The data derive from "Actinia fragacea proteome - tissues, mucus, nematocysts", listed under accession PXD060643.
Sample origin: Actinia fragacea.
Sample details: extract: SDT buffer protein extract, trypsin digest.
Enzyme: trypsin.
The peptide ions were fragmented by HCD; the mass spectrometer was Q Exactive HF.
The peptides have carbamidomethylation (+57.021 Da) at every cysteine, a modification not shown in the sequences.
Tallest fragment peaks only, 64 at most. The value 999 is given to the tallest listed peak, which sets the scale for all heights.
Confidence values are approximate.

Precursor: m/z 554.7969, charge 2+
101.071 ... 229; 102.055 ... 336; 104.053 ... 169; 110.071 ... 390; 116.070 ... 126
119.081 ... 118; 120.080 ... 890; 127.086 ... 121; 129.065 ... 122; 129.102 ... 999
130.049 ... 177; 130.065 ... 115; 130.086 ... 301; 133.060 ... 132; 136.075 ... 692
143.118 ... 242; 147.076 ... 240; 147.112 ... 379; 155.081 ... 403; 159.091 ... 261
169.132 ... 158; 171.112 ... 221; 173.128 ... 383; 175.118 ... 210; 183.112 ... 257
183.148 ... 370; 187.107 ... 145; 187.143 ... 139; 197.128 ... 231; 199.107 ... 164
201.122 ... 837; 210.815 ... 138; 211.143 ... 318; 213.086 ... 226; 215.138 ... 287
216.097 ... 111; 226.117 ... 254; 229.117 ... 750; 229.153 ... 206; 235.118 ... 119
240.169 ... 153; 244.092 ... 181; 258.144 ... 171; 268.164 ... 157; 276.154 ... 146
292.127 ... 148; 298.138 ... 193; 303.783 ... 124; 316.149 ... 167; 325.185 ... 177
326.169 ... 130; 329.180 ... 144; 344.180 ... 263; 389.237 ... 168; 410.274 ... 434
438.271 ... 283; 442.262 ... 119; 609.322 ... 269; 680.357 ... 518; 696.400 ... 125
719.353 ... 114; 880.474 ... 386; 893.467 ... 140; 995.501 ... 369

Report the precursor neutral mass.
From (m/z − 1.00728) × 2 we get 1107.579 Da.

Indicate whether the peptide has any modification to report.
Nope.

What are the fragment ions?
147.11,y1
276.15,y2
389.24,y3
609.32,y5
680.36,y6
880.47,y8
995.50,y9
229.12,b2
316.15,b3
129.10,y1-H2O
130.09,y1-NH3
258.14,y2-H2O
298.14,b3-H2O
201.12,a2
292.13,int(AGY)
329.18,int(SIAG)
102.06,E immonium
136.08,Y immonium

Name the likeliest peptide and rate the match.
- IDSIAGYLEK	99%

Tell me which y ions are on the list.
y1, y2, y3, y5, y6, y8 and y9.

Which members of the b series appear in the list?
b2 and b3.